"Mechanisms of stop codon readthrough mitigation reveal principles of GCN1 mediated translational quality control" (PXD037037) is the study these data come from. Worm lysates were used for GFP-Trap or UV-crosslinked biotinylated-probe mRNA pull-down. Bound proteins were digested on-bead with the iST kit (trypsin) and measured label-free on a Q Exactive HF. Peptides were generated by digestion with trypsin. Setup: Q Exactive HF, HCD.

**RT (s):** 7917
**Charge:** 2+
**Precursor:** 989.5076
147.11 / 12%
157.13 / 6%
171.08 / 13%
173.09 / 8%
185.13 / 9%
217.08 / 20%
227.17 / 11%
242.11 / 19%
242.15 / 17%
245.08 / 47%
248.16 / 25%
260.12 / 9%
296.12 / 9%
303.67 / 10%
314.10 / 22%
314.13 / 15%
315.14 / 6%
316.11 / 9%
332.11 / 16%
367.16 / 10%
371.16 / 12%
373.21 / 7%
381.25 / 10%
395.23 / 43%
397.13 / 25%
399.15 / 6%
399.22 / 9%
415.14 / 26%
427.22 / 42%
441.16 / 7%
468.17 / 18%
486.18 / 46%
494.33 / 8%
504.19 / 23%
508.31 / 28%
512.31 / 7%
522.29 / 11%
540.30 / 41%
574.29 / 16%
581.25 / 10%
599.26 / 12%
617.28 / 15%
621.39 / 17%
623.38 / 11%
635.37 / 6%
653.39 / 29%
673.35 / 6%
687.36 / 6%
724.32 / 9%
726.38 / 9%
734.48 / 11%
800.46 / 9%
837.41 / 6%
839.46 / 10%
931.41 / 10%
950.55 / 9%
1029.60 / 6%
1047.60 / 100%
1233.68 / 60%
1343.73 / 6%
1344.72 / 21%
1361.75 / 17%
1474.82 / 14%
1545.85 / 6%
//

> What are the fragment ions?
* 147.11 = y(1)
* 157.13 = int AL-28
* 173.09 = int TA
* 185.13 = int AL
* 217.08 = a(2)
* 227.17 = int LL
* 242.11 = int STA-18
* 242.15 = int LQ
* 245.08 = b(2)
* 248.16 = y(2)
* 260.12 = int STA
* 296.12 = int PSE-18
* 314.10 = b(3)-18
* 314.13 = int PSE
* 315.14 = int QW
* 332.11 = b(3)
* 373.21 = int STAL
* 395.23 = y(3)
* 415.14 = b(4)-18
* 427.22 = int PSEL
* 486.18 = b(5)-18
* 504.19 = b(5)
* 508.31 = y(4)
* 540.30 = int PSELL
* 599.26 = b(6)-18
* 617.28 = b(6)
* 621.39 = y(5)
* 653.39 = int PSELLI
* 734.48 = y(6)
* 931.41 = b(8)
* 950.55 = y(8)
* 1029.60 = y(9)-18
* 1047.60 = y(9)
* 1233.68 = y(10)
* 1343.73 = y(11)-18
* 1344.72 = y(11)-17
* 1361.75 = y(11)
* 1474.82 = y(12)
* 1545.85 = y(13)

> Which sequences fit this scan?
DESTALQWPSELLIFTK, probability 99%